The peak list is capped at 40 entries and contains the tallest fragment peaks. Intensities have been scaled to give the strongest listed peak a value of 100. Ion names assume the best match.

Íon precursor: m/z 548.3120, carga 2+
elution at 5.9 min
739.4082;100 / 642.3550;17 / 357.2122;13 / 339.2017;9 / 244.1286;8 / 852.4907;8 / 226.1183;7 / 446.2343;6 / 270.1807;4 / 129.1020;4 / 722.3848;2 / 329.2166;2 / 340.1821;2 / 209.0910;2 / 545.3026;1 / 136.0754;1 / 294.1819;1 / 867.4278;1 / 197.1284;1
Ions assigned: internal PV (197.1284); b2-H2O (226.1183); b2 (244.1286); internal PPV (294.1819); a3 (329.2166); b3-H2O (339.2017); b3-NH3 (340.1821); b3 (357.2122); y4 (446.2343); y5 (545.3026); y6 (642.3550); y7-NH3 (722.3848); y7 (739.4082); y8 (852.4907)
Sequence: DKLPPVPSSR
Certainty: 99%
Elemental formula: C48H82N14O15; Mass error: +0.9 ppm

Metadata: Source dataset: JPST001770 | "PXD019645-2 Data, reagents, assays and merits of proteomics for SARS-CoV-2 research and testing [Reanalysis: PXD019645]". Proteins were proteolysed with trypsin. Mass spectrometer: Orbitrap Fusion Lumos.